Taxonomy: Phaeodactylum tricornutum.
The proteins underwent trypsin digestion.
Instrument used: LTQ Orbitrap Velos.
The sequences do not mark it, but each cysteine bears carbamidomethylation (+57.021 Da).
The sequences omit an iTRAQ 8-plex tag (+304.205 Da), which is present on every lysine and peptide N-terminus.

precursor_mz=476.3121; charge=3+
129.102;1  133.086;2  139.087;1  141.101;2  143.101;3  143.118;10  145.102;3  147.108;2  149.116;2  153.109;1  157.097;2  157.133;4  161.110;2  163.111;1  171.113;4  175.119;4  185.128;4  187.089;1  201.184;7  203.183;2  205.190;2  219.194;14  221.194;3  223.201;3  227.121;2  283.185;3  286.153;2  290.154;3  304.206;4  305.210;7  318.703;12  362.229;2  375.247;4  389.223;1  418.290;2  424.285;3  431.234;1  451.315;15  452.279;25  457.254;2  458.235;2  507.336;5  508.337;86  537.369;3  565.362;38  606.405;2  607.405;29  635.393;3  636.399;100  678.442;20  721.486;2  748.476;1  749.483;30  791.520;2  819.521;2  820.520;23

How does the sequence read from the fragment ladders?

From precursor m/z 476.3121 and charge 3+, the neutral mass comes to 1425.914 Da.

y ladder, read from the C-terminal end, beginning with water plus a proton (19.018):
y1 451.315: +432.297 = K(+304.21)
y2 508.337: +57.022 = G
y3 607.405: +99.068 = V
y4 678.442: +71.037 = A
y5 791.520: +113.078 = L/I
Subtracting the last y ion from MH+: 635.40 = unidentified residues

b series, N-terminal residue first, counted from a proton (1.007):
b1 452.279: +451.272 = F with the terminal +304.21
b2 565.362: +113.083 = L/I
b3 636.399: +71.037 = A
b4 749.483: +113.084 = L/I
b5 820.520: +71.037 = A
The last b ion falls 588.39 short of MH+ minus water, which corresponds to a gap that could be K(+304.21) + R

The peptide FLAIAVGK is the match, with a theoretical mass of 1425.917 Da. These steps cannot tell L from I.

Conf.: confident, 99%
Fragment assignments: b3+ 636.399, y2+ 508.337, b2+ 565.362, b4+ 749.483, y3+ 607.405, b1+ 452.279, b5+ 820.520, y4+ 678.442, y1+ 451.315, internal AV-CO 143.118, tag ion 305.210, internal LA 185.128, y3++ 304.206, internal LA-CO 157.133, internal AV 171.113, a1+ 424.285, a2+ 537.369, internal VG 157.097, a4+ 721.486, y5+ 791.520, internal VG-CO 129.102